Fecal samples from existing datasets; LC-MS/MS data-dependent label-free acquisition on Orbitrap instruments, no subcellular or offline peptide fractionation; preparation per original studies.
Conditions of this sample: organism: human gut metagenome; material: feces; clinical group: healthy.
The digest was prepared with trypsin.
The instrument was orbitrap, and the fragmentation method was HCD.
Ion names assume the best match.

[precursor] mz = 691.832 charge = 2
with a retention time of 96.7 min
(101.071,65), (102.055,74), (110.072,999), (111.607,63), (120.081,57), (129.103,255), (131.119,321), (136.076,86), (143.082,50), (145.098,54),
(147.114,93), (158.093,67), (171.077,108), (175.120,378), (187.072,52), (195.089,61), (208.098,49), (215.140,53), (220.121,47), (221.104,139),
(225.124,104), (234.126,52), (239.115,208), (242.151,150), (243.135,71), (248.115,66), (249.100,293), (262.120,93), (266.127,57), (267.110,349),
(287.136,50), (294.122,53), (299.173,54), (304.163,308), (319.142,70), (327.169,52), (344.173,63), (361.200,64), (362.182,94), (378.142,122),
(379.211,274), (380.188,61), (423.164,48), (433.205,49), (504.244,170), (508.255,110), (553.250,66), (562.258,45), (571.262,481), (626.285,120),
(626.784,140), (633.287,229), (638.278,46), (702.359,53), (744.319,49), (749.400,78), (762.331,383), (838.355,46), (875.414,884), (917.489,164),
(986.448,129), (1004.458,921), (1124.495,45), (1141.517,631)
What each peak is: 175.12: y1 +R, 304.16: y2 +E, 433.21: y3 +E, 504.24: y4 +A, 633.29: y5 +E, 762.33: y6 +E, 875.41: y7 +L, 1004.46: y8 +E, 1141.52: y9 +H, 571.26: y9++, 242.15: b2 +LQ, 379.21: b3 +H, 508.26: b4 +E, 158.09: y1-NH3, 287.14: y2-NH3, 744.32: y6-H2O, 986.45: y8-H2O, 1124.50: y9-NH3, 562.26: y9-H2O++, 626.29: y10-H2O++, 626.78: y10-NH3++, 225.12: b2-NH3, 361.20: b3-H2O, 362.18: b3-NH3, 215.14: int EL-CO, 239.12: int HE-CO, 243.14: int EL, 249.10: int HE-H2O, 266.13: int QH, 267.11: int HE, 101.07: immonium Q, 102.06: immonium E, 110.07: immonium H
Candidate: LQHELEEAEER 0.50; else IQHELEEAEER 0.50